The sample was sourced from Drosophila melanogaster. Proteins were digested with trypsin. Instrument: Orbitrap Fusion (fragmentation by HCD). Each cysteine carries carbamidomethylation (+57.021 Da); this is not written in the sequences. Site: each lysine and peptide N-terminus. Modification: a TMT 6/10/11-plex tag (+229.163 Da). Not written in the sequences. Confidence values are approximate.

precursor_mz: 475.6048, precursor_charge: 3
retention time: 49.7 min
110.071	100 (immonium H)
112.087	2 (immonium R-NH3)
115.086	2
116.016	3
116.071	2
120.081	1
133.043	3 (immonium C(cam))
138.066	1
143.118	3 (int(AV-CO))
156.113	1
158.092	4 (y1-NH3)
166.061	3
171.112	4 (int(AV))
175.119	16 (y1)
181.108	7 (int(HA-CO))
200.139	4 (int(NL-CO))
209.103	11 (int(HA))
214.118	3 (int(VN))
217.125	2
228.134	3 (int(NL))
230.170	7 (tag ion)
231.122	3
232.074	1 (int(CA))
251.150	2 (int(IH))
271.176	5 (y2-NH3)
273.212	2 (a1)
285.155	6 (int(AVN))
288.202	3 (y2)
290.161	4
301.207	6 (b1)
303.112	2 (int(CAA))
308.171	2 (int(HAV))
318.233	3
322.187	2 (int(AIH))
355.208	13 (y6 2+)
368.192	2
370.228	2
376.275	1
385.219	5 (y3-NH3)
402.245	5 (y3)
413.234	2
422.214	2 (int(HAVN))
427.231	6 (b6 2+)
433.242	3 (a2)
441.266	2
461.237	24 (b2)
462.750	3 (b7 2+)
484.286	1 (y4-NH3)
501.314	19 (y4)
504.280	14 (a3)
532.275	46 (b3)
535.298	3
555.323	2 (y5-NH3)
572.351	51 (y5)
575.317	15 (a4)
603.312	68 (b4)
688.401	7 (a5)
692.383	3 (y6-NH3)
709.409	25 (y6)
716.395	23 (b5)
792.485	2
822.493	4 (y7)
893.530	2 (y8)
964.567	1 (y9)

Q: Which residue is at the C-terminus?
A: Arginine, symbol R.

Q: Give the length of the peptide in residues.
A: A total of 11 residues.

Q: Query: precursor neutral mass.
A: 1423.793 Da. Working: subtract the proton mass 1.00728 from the m/z, then multiply by 3.

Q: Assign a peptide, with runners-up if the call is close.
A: ACAAIHAVNLR
Estimated confidence: 0.99
Also possible: nothing close

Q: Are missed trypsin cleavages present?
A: Count: 0.

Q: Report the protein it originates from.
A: Protein flightless-1 (fliI, Q24020), residues 557 to 567.